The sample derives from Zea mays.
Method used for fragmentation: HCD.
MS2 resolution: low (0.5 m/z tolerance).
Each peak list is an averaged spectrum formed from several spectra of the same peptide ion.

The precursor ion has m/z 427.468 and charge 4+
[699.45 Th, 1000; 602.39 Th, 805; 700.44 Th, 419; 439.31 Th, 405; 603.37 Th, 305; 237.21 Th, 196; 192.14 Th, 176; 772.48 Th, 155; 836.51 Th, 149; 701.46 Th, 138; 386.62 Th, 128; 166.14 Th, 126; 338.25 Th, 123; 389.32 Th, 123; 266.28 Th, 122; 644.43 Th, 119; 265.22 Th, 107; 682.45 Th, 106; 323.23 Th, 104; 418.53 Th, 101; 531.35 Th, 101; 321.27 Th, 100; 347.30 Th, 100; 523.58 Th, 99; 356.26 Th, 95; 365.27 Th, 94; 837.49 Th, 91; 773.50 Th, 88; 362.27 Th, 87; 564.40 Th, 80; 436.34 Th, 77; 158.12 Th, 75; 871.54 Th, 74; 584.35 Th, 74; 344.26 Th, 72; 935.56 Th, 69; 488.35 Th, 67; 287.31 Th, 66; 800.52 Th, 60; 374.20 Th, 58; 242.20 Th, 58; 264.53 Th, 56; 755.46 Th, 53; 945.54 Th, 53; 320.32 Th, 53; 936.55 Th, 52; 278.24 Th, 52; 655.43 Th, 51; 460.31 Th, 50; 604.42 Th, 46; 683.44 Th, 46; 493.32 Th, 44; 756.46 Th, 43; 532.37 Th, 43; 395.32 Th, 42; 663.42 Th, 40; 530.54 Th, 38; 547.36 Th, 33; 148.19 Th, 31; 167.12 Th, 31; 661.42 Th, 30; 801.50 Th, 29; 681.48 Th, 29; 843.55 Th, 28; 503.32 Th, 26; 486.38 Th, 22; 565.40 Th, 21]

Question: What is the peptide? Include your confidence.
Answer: AHAHNLQVHPYTYR
Reliability: very high, 99%

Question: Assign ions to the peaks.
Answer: y2 338.25 | y3 439.31 | y4 602.39 | y5 699.45 | y6 836.51 | y7 935.56 | b5 531.35 | b5(2+) 266.28 | b6 644.43 | b7 772.48 | b8 871.54 | b8(2+) 436.34 | y2-18 320.32 | y2-17 321.27 | y4-18 584.35 | y5-18 681.48 | y5-17 682.45 | y8-18(2+) 523.58 | b7-17 755.46 | a4 389.32 | a5 503.32 | y4 iso1 603.37 | y5-17 iso1 683.44 | y5 iso1 700.44 | b7 iso1 773.50 | y6 iso1 837.49 | y7 iso1 936.55

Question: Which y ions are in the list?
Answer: y2, y3, y4, y5, y6 and y7.

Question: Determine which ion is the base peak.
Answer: At m/z 699.45 the ion is y5, which denotes the last 5 residues (PYTYR), charge 1+.

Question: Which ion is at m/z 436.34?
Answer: m/z: 436.34 | Ion: b8(2+) | Description: the first 8 residues (AHAHNLQV), charge 2+

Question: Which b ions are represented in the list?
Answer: b5, b6, b7 and b8.